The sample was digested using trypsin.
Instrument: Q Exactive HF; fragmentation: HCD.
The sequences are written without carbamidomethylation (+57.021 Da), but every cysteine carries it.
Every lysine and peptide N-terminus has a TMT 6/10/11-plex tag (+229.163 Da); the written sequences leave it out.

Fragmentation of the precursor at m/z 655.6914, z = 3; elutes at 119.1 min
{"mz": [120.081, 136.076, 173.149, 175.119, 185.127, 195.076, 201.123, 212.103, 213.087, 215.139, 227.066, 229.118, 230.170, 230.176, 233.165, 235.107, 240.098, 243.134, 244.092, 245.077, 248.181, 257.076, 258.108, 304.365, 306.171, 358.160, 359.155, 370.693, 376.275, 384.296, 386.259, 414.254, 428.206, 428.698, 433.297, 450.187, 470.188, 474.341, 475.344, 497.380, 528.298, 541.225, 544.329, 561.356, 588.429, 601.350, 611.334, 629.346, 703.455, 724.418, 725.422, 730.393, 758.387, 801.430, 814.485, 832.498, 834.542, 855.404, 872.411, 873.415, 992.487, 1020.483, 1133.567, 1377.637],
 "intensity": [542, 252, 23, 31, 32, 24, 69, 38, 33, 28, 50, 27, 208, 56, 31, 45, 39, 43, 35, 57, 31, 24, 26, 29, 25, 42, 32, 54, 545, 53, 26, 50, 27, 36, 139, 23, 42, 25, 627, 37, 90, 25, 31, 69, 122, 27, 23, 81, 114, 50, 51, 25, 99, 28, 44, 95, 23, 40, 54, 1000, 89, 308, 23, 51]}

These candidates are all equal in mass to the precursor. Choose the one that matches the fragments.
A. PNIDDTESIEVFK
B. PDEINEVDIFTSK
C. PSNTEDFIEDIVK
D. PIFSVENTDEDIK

Option C. A count of matched b and y ions gives 1 for A, 1 for B, 13 for C and 1 for D.

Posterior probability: 99%
Marked peaks: immonium F (120.081), int(DI-CO) (201.123), int(IE-CO) (215.139), int(ED-H2O) (227.066), int(DI) (229.118), cleaved tag (230.170), int(IE) (243.134), int(ED) (245.077), int(IED) (358.160), y_1 (376.275), a_2 (386.259), b_2 (414.254), y_2 (475.344), b_3 (528.298), y_3 (588.429), a_4 (601.350), b_4-H2O (611.334), b_4 (629.346), y_4 (703.455), a_5 (730.393), b_5 (758.387), y_5-H2O (814.485), y_5 (832.498), b_6-H2O (855.404), b_6 (873.415), a_7 (992.487), b_7 (1020.483), b_8 (1133.567), b_10 (1377.637)